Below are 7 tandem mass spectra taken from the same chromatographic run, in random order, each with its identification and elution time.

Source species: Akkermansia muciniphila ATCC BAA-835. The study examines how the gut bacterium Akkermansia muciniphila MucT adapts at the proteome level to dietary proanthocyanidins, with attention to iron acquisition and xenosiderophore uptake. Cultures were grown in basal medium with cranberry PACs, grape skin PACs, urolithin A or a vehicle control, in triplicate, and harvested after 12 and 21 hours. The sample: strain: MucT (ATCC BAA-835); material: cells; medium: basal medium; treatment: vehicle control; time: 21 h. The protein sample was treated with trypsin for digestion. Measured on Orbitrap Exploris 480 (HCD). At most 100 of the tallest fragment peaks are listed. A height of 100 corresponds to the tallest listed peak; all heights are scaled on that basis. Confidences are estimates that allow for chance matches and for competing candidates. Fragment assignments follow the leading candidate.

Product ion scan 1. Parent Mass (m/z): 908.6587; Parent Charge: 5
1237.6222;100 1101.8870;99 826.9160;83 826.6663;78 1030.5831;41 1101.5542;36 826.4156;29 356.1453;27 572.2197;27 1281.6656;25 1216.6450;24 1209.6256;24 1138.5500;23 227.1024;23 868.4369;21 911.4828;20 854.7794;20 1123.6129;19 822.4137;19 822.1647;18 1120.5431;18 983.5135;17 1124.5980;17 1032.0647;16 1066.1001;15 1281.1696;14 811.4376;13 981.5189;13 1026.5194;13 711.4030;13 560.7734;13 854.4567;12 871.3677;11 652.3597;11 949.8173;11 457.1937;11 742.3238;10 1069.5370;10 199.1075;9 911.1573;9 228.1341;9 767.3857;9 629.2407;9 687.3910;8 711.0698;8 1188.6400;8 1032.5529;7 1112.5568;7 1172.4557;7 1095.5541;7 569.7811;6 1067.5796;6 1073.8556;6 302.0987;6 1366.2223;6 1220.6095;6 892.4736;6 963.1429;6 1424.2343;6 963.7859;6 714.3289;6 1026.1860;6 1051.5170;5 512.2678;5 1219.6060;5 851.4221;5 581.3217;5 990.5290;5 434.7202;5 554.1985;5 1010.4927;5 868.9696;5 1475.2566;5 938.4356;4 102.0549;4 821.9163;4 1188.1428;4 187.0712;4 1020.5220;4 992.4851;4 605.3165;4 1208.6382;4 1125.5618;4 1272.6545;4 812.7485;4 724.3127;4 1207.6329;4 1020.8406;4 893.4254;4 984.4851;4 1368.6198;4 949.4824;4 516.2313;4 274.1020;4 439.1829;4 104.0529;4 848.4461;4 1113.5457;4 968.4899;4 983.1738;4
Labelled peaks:
- immonium E, 102.0549
- immonium M, 104.0529
- b2, 228.1341
- int TDG, 274.1020
- int GED, 302.0987
- int PEE, 356.1453
- y7²⁺, 434.7202
- int PEET, 457.1937
- b9-H2O²⁺, 560.7734
- b9²⁺, 569.7811
- int PEETD, 572.2197
- y4, 581.3217
- int PEETDG, 629.2407
- y5, 652.3597
- y17³⁺, 687.3910
- y18³⁺, 711.0698
- y18³⁺ 13C, 711.4030
- y6, 767.3857
- y21³⁺, 811.4376
- y7-NH3, 851.4221
- y22³⁺, 854.4567
- y7, 868.4369
- y14²⁺, 868.9696
- y24³⁺, 911.1573
- b7, 938.4356
- y25³⁺, 949.4824
- y25³⁺ 13C, 949.8173
- y8, 981.5189
- y26³⁺, 983.1738
- y27³⁺, 1026.1860
- y27³⁺ 13C, 1026.5194
- y17²⁺, 1030.5831
- b8, 1051.5170
- y18²⁺, 1066.1001
- y29³⁺, 1101.5542
- y29³⁺ 13C, 1101.8870
- y9, 1112.5568
- b9-H2O, 1120.5431
- y19²⁺, 1123.6129
- b9, 1138.5500
- y20²⁺, 1188.1428
- y20²⁺ 13C, 1188.6400
- y21-H2O²⁺, 1207.6329
- a10, 1209.6256
- y21²⁺, 1216.6450
- b10-H2O, 1219.6060
- b10-NH3, 1220.6095
- b10, 1237.6222
- y22-NH3²⁺, 1272.6545
- y22²⁺, 1281.1696
- y22²⁺ 13C, 1281.6656
- y24²⁺, 1366.2223
Plausible peptides:
- LNEFYRDLSVPEETDGLEGEDAPIIRLVQQMLTDAFKMR - 99%
RT (min): 56.5

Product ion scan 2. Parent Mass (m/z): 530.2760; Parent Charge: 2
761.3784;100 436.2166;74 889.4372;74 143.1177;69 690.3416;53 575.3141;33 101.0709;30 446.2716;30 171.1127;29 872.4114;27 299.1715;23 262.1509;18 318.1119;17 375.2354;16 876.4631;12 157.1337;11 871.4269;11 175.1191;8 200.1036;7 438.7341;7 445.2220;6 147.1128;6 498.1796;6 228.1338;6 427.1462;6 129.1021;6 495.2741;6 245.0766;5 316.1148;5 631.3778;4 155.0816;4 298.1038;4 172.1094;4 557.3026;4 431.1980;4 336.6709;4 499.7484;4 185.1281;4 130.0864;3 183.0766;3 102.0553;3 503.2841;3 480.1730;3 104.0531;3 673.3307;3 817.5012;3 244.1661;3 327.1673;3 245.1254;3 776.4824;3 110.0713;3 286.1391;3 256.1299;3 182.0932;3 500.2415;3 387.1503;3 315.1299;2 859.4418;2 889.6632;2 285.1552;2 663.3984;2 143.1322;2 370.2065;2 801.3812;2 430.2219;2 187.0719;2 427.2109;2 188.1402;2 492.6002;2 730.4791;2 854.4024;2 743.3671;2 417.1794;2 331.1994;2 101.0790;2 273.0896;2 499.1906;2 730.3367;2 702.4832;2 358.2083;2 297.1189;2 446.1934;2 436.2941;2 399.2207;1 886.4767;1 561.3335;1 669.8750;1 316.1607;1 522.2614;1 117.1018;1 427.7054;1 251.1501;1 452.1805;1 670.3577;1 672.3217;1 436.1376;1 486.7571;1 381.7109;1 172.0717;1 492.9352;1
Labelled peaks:
- immonium Q, 101.0709
- immonium E, 102.0553
- a2, 143.1177
- int AL-CO, 157.1337
- b2, 171.1127
- int QA-CO, 172.1094
- y1, 175.1191
- int AL, 185.1281
- int AD, 187.0719
- int QA, 200.1036
- int VQ, 228.1338
- int DE, 245.0766
- y2-NH3, 245.1254
- y2, 262.1509
- int ADE-H2O, 298.1038
- b3, 299.1715
- int QAD, 315.1299
- int ADE, 316.1148
- y6-H2O²⁺, 336.6709
- y3-NH3, 358.2083
- b4, 370.2065
- y3, 375.2354
- int ADEA, 387.1503
- y8-H2O²⁺, 436.2166
- y8²⁺, 445.2220
- y4, 446.2716
- y5-H2O, 557.3026
- y5, 575.3141
- y6, 690.3416
- y7-H2O, 743.3671
- y7, 761.3784
- y8-H2O, 871.4269
- y8-NH3, 872.4114
- y8, 889.4372
Plausible peptides:
- AVQADEALSR - 99%
RT (min): 13.0

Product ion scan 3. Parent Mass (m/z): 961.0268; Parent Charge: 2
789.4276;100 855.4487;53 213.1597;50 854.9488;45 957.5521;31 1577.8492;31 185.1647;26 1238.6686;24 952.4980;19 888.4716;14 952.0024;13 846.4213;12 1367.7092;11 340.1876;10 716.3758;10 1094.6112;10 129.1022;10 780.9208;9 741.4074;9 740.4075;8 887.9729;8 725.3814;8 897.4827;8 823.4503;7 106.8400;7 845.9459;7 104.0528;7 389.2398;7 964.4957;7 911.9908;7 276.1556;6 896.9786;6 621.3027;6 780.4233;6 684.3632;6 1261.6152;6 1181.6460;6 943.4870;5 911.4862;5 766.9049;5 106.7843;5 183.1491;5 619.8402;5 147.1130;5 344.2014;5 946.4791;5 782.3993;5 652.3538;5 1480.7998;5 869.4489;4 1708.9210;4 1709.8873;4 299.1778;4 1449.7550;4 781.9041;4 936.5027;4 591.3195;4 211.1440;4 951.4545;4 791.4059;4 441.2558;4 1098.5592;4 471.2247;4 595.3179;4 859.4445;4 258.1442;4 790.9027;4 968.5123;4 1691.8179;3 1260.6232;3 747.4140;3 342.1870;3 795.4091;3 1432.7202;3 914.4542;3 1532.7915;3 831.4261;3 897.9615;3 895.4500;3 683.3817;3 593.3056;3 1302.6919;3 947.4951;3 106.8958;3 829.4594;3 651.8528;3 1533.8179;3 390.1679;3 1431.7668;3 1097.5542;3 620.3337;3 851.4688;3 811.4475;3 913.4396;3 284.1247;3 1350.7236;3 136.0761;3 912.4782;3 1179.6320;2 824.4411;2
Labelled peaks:
- immonium M, 104.0528
- y1-H2O, 129.1022
- y1, 147.1130
- int PL-CO, 183.1491
- a2, 185.1647
- int PL, 211.1440
- b2, 213.1597
- y2-H2O, 258.1442
- y2, 276.1556
- int PLE, 340.1876
- int IMP, 342.1870
- b3, 344.2014
- y3, 389.2398
- b4, 441.2558
- int MPLE, 471.2247
- y5, 591.3195
- y11²⁺, 619.8402
- int PLEGSH, 621.3027
- b6, 683.3817
- y12²⁺, 684.3632
- b7, 740.4075
- y6, 747.4140
- b14²⁺, 766.9049
- y14-H2O²⁺, 780.4233
- y14-NH3²⁺, 780.9208
- y14²⁺, 789.4276
- b15²⁺, 823.4503
- y15-H2O²⁺, 845.9459
- y15²⁺, 854.9488
- y15²⁺ 13C, 855.4487
- b16²⁺, 887.9729
- b16²⁺ 13C, 888.4716
- y16²⁺, 911.4862
- y16²⁺ 13C, 911.9908
- a9, 936.5027
- b9-H2O, 946.4791
- precursor-NH3²⁺, 952.4980
- y8, 957.5521
- b9, 964.4957
- y9, 1094.6112
- y10, 1181.6460
- y11, 1238.6686
- y12, 1367.7092
- y13, 1480.7998
- b14, 1532.7915
- y14, 1577.8492
Plausible peptides:
- VIMPLEGSHPLRAMLEK - 99%
RT (min): 29.6

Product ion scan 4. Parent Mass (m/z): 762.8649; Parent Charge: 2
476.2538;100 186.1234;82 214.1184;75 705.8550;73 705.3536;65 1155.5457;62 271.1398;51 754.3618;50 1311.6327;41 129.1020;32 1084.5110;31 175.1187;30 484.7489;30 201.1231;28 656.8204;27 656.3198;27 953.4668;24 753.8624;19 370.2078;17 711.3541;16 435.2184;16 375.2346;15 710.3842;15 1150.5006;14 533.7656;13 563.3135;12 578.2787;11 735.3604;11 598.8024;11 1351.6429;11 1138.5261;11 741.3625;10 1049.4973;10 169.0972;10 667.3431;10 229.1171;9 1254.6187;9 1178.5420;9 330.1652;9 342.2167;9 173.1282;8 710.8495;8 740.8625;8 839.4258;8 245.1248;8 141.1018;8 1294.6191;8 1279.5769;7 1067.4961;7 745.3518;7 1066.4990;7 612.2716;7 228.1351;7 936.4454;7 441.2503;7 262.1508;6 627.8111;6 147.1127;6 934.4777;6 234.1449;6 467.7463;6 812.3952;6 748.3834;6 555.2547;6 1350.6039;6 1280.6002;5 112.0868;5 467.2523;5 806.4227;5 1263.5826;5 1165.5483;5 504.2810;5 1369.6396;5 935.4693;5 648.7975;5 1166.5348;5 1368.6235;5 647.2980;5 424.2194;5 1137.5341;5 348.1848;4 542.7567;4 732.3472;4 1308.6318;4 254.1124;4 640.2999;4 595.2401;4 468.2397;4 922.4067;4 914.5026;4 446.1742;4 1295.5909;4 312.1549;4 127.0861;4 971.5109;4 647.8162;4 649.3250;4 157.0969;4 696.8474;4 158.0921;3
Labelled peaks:
- immonium R-NH3, 112.0868
- y1-NH3, 158.0921
- y1, 175.1187
- a2, 201.1231
- b2, 229.1171
- y2-NH3, 245.1248
- y2, 262.1508
- b3-H2O, 312.1549
- b3, 330.1652
- y3, 375.2346
- y7-H2O²⁺, 467.2523
- y7²⁺, 476.2538
- y4, 504.2810
- y8²⁺, 533.7656
- y10-NH3²⁺, 640.2999
- y5-H2O, 649.3250
- y5, 667.3431
- y11-NH3²⁺, 696.8474
- y11²⁺, 705.3536
- y11²⁺ 13C, 705.8550
- precursor-H2O²⁺, 753.8624
- y7-NH3, 934.4777
- y8-NH3, 1049.4973
- b9, 1150.5006
- y9-NH3, 1178.5420
- b10, 1263.5826
- b11, 1350.6039
Plausible peptides:
- DLTEDQRYEISR - 90%
Probable second peptide in the scan: NVGVAMNEFKSNSK (2+, m/z 762.88): y1 147.1127, b2 214.1184, y2 234.1449, b3 271.1398, y3 348.1848, b4 370.2078, y4 435.2184, y5 563.3135, y6 710.3842, y7 839.4258, y8 953.4668, y9 1084.5110, y10 1155.5457, y11 1254.6187, y12 1311.6327
RT (min): 18.9

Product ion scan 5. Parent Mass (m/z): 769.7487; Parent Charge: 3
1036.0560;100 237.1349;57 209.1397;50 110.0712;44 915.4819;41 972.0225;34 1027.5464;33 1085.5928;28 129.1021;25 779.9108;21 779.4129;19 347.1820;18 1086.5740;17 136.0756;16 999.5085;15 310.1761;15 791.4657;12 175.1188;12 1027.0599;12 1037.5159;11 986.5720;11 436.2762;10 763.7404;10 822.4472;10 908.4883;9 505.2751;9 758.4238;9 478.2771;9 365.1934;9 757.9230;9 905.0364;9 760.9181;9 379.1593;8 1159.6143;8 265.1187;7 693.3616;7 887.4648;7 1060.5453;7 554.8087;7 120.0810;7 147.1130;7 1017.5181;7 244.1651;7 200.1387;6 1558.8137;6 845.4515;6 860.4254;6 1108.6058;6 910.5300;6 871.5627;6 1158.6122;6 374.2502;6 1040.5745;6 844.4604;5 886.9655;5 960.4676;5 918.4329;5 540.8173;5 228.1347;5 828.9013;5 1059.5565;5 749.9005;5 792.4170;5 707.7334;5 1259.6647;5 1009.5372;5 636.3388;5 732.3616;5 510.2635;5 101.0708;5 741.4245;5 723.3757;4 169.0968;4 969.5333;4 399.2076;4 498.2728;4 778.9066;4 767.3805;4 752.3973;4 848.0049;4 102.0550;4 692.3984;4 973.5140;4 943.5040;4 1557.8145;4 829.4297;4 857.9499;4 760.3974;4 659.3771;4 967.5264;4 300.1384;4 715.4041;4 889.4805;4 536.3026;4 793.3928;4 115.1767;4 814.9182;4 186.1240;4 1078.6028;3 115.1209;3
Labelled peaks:
- immonium Q, 101.0708
- immonium E, 102.0550
- immonium H, 110.0712
- y1, 175.1188
- int VQ-CO, 200.1387
- a2, 209.1397
- int VQ, 228.1347
- b2, 237.1349
- b3-H2O, 347.1820
- b3, 365.1934
- y7²⁺, 436.2762
- b4, 478.2771
- y13²⁺, 692.3984
- y14²⁺, 757.9230
- y14²⁺ 13C, 758.4238
- precursor-H2O³⁺, 763.7404
- b7, 793.3928
- y15²⁺, 822.4472
- y16²⁺, 886.9655
- y16²⁺ 13C, 887.4648
- y17²⁺, 915.4819
- y18²⁺, 972.0225
- y8, 986.5720
- y19-H2O²⁺, 1027.0599
- y19-NH3²⁺, 1027.5464
- y19²⁺, 1036.0560
- y9-NH3, 1040.5745
- y20²⁺, 1085.5928
Plausible peptides:
- HVQLGEEMGLGVADLSRLNIR - 99%
Probable second peptide in the scan: TYNITGVPAMVVVDADGKELGR (3+, m/z 769.07): b2 265.1187, b3 379.1593, y8 845.4515, y9 960.4676, y11 1158.6122
RT (min): 36.5

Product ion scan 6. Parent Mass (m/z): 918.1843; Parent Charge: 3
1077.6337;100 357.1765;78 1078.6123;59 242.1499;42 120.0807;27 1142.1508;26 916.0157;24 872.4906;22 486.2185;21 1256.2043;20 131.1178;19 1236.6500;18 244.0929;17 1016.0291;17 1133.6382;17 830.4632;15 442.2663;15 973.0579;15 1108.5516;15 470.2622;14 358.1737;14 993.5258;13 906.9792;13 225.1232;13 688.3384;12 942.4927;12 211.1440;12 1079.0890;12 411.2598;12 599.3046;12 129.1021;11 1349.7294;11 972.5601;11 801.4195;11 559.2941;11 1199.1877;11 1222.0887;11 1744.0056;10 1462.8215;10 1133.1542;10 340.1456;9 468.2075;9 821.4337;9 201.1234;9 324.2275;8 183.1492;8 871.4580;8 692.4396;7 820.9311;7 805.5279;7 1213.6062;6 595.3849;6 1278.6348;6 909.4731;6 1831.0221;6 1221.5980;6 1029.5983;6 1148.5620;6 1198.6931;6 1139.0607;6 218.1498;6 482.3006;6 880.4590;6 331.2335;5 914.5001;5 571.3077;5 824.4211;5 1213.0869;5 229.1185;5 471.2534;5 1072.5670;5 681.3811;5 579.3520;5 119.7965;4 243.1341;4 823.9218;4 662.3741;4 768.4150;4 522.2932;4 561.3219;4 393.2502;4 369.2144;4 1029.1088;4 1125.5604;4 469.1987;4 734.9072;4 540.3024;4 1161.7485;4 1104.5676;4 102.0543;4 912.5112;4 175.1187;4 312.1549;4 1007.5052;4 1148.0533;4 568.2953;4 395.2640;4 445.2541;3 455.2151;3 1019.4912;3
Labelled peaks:
- immonium E, 102.0543
- y1-H2O, 129.1021
- int PL-CO, 183.1492
- y2-NH3, 201.1234
- int PL, 211.1440
- y2, 218.1498
- b2-NH3, 225.1232
- int DI, 229.1185
- b2, 242.1499
- int IE, 243.1341
- int QD, 244.0929
- int PLI, 324.2275
- y3, 331.2335
- b3-NH3, 340.1456
- b3, 357.1765
- int ISPA, 369.2144
- int PAIL, 395.2640
- int PLIS, 411.2598
- y4-H2O, 442.2663
- int DIEP, 455.2151
- b4, 470.2622
- int QDIE, 486.2185
- y5, 561.3219
- a5, 571.3077
- int PLISPA, 579.3520
- b5, 599.3046
- y6, 662.3741
- y8, 830.4632
- y16²⁺, 872.4906
- precursor-NH3³⁺, 912.5112
- y17²⁺, 916.0157
- y18²⁺, 972.5601
- y18²⁺ 13C, 973.0579
- y9, 993.5258
- y19²⁺, 1029.1088
- y20²⁺, 1077.6337
- y10, 1108.5516
- y21-H2O²⁺, 1133.1542
- y21-NH3²⁺, 1133.6382
- y21²⁺, 1142.1508
- y22²⁺, 1198.6931
- y22²⁺ 13C, 1199.1877
- y11, 1236.6500
- y23²⁺, 1256.2043
- y12, 1349.7294
- y13, 1462.8215
- y16, 1744.0056
- y17, 1831.0221
Plausible peptides:
- IQDIEPLISPAILIKDYPATTEIAK - 99%
RT (min): 44.3

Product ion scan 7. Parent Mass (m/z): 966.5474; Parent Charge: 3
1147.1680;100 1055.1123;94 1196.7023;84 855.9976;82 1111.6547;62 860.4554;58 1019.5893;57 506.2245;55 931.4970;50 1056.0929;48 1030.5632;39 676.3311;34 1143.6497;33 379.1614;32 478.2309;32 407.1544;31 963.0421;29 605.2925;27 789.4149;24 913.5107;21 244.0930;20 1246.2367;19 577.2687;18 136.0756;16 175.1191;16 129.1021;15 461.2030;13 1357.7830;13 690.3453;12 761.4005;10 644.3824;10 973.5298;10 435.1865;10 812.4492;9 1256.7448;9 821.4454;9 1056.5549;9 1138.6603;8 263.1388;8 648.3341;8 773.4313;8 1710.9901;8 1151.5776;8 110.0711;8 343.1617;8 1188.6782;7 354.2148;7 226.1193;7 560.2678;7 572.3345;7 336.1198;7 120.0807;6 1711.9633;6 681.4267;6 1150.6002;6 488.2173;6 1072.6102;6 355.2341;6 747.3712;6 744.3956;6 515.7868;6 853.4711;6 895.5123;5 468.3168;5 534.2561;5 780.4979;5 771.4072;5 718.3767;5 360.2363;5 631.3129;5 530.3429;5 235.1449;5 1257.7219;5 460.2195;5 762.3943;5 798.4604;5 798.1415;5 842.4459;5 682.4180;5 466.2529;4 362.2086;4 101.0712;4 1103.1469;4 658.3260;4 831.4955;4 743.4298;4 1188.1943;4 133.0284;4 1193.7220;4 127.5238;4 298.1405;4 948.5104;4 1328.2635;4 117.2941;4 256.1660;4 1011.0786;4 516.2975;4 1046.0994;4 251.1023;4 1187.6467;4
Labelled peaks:
- a2, 101.0712
- immonium Y, 136.0756
- y1, 175.1191
- int PQ, 226.1193
- int YV-CO, 235.1449
- b3, 244.0930
- int ALA, 256.1660
- int YV, 263.1388
- int GDY, 336.1198
- int PQK, 354.2148
- int VALA, 355.2341
- y3, 360.2363
- int YVV, 362.2086
- a4, 379.1614
- b4, 407.1544
- int GDYV, 435.1865
- y9²⁺, 466.2529
- a5, 478.2309
- b5-H2O, 488.2173
- b5, 506.2245
- y10²⁺, 515.7868
- y5, 530.3429
- y11²⁺, 572.3345
- b6, 605.2925
- y6, 644.3824
- a7, 648.3341
- b7-H2O, 658.3260
- b7, 676.3311
- int PQKTLL, 681.4267
- b8-H2O, 771.4072
- y7, 773.4313
- b8, 789.4149
- y15-H2O²⁺, 798.4604
- b16-H2O²⁺, 812.4492
- b16²⁺, 821.4454
- b9-H2O, 842.4459
- y16²⁺, 855.9976
- b9, 860.4554
- y17²⁺, 913.5107
- y9, 931.4970
- y18²⁺, 963.0421
- b10, 973.5298
- b20-NH3²⁺, 1011.0786
- b20²⁺, 1019.5893
- y10, 1030.5632
- y20-H2O²⁺, 1046.0994
- y20²⁺, 1055.1123
- b11, 1072.6102
- y21-NH3²⁺, 1103.1469
- y21²⁺, 1111.6547
- y22-NH3²⁺, 1138.6603
- y11, 1143.6497
- y22²⁺, 1147.1680
- b12, 1187.6467
- y23-NH3²⁺, 1188.1943
- y23²⁺, 1196.7023
- y24²⁺, 1246.2367
- y12, 1256.7448
- y13, 1357.7830
- y16, 1710.9901
Plausible peptides:
- AGDYVVALAIVDPQKTLLVASENGLGKR - 90%
RT (min): 42.4